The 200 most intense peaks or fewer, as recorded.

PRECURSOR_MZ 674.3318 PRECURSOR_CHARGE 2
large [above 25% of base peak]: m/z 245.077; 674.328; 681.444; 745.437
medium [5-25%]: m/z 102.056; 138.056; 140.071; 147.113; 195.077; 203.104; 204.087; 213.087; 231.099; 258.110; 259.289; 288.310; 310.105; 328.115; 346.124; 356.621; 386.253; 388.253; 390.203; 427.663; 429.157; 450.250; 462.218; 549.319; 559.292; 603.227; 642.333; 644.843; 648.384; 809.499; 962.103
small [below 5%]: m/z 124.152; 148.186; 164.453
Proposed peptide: ETDEQPVVM(ox)RK - 99%
Explained intensity: 69%; From protein: Glutamine--fructose-6-phosphate aminotransferase [isomerizing] (glmS, P0CI73); Protein positions: 255-265; Order taken from the database: E1-T2, E4-Q5, M9-R10
Assignments: a(1) = 102.06, y(1) = 147.11, a(2) = 203.10, b(2)-H2O = 213.09, b(2) = 231.10, DE internal = 245.08, EQ internal = 258.11, b(3)-H2O = 328.12, b(3) = 346.12, y(3)-CH4SO = 386.25, y(3) = 450.25, y(4) = 549.32, y(9)^2+ = 559.29, b(5) = 603.23, precursor-CH4SO^2+ = 642.33, y(5) = 648.38, y(6)-CH4SO = 681.44, y(6) = 745.44, y(7)-CH4SO = 809.50

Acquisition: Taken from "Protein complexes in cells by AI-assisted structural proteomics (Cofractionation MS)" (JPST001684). The sample is from Bacillus subtilis subsp. subtilis str. 168. Recorded for this sample: strain: 168. Protein digestion was performed with trypsin. Run on Q Exactive.